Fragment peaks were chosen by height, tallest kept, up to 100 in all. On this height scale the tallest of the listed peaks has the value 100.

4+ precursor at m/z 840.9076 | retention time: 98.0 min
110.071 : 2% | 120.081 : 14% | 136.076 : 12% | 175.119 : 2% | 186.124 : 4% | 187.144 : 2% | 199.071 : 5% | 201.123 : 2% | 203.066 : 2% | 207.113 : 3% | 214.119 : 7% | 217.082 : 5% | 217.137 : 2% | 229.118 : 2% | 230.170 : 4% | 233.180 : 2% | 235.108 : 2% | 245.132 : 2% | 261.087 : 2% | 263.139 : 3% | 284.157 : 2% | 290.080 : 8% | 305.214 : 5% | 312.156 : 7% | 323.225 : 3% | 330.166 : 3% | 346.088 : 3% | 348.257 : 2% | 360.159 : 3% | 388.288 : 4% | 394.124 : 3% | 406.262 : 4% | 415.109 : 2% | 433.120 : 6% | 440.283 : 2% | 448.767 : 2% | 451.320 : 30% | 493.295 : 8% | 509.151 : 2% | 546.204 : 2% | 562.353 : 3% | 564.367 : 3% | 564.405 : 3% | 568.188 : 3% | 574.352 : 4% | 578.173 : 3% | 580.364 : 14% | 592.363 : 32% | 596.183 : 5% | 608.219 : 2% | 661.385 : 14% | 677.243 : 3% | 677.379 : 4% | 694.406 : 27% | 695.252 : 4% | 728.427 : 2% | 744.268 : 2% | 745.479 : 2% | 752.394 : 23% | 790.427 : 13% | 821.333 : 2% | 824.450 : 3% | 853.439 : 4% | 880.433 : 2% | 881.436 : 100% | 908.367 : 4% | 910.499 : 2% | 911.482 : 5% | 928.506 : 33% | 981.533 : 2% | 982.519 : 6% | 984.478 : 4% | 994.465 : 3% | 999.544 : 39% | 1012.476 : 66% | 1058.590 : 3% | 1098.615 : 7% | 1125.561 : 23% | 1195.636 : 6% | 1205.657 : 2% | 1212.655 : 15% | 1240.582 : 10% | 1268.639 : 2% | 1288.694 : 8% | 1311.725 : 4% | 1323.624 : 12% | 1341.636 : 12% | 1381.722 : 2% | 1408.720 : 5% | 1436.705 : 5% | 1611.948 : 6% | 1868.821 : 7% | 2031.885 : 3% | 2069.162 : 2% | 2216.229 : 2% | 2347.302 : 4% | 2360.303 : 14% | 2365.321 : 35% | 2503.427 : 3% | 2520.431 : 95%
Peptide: [+304.2071]-TSVC[+57.0215]EMLDTLSDDDYVNVASFNEK[+304.2071] - confident
PTMs: a TMTpro tag on the N-terminus, carbamidomethylation on C4 and a TMTpro tag on K24; Chemical formula: C131[13C]14H228N30[15N]4O52S2; Calculated monoisotopic mass: 3359.6034 Da; Bonds covered: 17 of 23; Taxon: Rattus norvegicus; Measured neutral mass: 3359.601 Da; Stretches of unproven order: L10-Y15, S20-F21
Marked peaks: 120.081 = Imm-F; 136.076 = Imm-Y; 186.124 = int(VN-CO); 199.071 = int(DT-H2O); 201.123 = int(LS); 203.066 = int(SD); 207.113 = int(SF-CO); 214.119 = int(VN); 217.082 = int(DT); 217.137 = int(ML-CO); 229.118 = int(LD); 235.108 = int(SF); 245.132 = int(ML); 263.139 = int(YV); 290.080 = int(C[+57.0215]E); 305.214 = cleaved tag; 312.156 = int(LDT-H2O); 330.166 = int(LDT); 346.088 = int(DDD); 360.159 = int(MLD); 394.124 = int(DDY); 406.262 = b1+; 433.120 = int(SDDD); 451.320 = y1+; 493.295 = b2+; 509.151 = int(DDDY); 562.353 = y2-H2O+; 564.367 = a3+; 574.352 = b3-H2O+; 580.364 = y2+; 592.363 = b3+; 677.379 = y3-NH3+; 694.406 = y3+; 752.394 = b4+; 824.450 = y4-NH3+; 853.439 = a5+; 881.436 = b5+; 910.499 = y5-H2O+; 911.482 = y5-NH3+; 928.506 = y5+; 981.533 = y6-H2O+; 982.519 = y6-NH3+; 984.478 = a6+; 994.465 = b6-H2O+; 999.544 = y6+; 1012.476 = b6+; 1098.615 = y7+; 1125.561 = b7+; 1195.636 = y8-NH3+; 1212.655 = y8+; 1240.582 = b8+; 1311.725 = y9+; 1323.624 = b9-H2O+; 1341.636 = b9+; 1436.705 = b10-H2O+; 1868.821 = b14-H2O+; 2031.885 = b15-H2O+

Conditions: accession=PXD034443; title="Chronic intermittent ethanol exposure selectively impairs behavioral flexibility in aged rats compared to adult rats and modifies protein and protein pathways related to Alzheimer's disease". In terms of species, the sample is from Rattus norvegicus. Sample conditions: material: hippocampus; time: young adult (8 weeks old at start); tmt mix: ethanol gavage and water gavage rats; fraction: 20. Proteins were digested with trypsin. Acquisition was done on Q Exactive HF.